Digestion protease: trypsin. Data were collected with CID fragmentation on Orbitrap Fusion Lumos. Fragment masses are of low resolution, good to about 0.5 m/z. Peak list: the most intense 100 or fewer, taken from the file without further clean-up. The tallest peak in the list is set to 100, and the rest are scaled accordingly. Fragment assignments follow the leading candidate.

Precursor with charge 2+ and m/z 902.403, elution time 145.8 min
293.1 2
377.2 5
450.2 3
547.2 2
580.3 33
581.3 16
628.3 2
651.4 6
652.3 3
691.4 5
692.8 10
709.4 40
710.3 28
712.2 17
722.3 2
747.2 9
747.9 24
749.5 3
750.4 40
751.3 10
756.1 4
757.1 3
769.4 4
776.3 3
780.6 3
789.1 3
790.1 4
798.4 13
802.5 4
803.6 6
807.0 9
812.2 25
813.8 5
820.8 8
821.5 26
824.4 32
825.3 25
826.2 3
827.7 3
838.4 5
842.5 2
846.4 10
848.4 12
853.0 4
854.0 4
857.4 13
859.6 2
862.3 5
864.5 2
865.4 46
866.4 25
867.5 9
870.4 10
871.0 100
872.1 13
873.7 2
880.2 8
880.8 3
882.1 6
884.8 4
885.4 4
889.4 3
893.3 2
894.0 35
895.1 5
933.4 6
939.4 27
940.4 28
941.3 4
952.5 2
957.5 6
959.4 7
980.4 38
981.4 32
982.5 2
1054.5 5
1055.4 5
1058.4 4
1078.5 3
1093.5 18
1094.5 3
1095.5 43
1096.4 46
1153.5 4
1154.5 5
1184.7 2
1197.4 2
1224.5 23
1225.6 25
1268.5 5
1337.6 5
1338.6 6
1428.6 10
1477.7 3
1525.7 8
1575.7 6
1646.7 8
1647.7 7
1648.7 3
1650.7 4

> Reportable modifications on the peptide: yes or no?
Yes. What should be reported: a TMT 6/10/11-plex tag on the N-terminus and carbamidomethylation on C2.

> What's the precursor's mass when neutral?
1802.791 Da, calculated as (m/z − 1.00728) × 2.

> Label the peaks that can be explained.
y4+ = 580.3, y5+ +E = 709.4, y6+ +D = 824.4, y7+ +D = 939.4, y8+ +D = 1054.5, y9+ +V = 1153.5, b1+ +[+229.1629]-F = 377.2, b3+ +C[+57.0215]N = 651.4, b4+ +V = 750.4, b5+ +D = 865.4, b6+ +D = 980.4, b7+ +D = 1095.5, b8+ +E = 1224.5, b9+ +L = 1337.6, y2-H2O+ = 293.1, y3-NH3+ = 450.2, y5-H2O+ = 691.4, b5-NH3+ = 848.4, b7-NH3+ = 1078.5, a4+ = 722.3, y4+ isotope = 581.3, b3+ isotope = 652.3, b4+ isotope = 751.3, b5+ isotope = 866.4

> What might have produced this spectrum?
#1 [+229.1629]-FC[+57.0215]NVDDDELREY, 99%

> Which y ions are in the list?
y4, y5, y6, y7, y8 and y9.